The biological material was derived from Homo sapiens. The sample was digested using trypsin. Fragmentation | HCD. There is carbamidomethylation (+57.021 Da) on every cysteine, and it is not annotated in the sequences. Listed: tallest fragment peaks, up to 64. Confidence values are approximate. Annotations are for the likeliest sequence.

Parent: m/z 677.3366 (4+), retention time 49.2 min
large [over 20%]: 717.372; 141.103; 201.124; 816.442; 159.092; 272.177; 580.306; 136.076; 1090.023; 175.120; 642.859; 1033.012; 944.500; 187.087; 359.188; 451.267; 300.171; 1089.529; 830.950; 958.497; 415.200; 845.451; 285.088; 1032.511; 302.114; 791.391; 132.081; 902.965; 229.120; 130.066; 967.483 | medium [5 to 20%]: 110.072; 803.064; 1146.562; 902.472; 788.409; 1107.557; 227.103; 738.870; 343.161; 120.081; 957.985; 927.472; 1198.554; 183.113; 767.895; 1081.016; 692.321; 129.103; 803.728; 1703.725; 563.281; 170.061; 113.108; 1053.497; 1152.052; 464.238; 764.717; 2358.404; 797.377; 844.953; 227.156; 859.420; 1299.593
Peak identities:
- y1, 175.120
- y3, 451.267
- y4, 580.306
- y5, 717.372
- y5^2, 359.188
- y6, 816.442
- y7, 944.500
- y8, 1107.557
- y13^2, 845.451
- y14^2, 902.472
- y16^2, 1032.511
- y17^2, 1089.529
- b2, 300.171
- b3, 415.200
- y4-17, 563.281
- y7-17, 927.472
- y7-17^2, 464.238
- y15-18^2, 957.985
- y17-17^2, 1081.016
- b13-17^2, 791.391
- a2, 272.177
- internal-DL-28, 201.124
- internal-DL, 229.120
- internal-WD, 302.114
- internal-DLN, 343.161
- imm(H), 110.072
- imm(Y), 136.076
- imm(W), 159.092
- y16^2+i, 1033.012
- y17^2+i, 1090.023
Possible identities:
1. IWDLNMENRPVETYQVHEYLR picked at isotope +1 [0.80]
2. IWDLNMEN(deam)RPVETYQVHEYLR [0.10]
The extra dalton could be deamidation or an isotope peak.
Protein match: Serine/threonine-protein phosphatase 2A 55 kDa regulatory subunit B alpha isoform (PPP2R2A, P63151); Position in protein: 310-330; Organism: Homo sapiens; Measured neutral mass: 2705.317 Da (M+1 peak)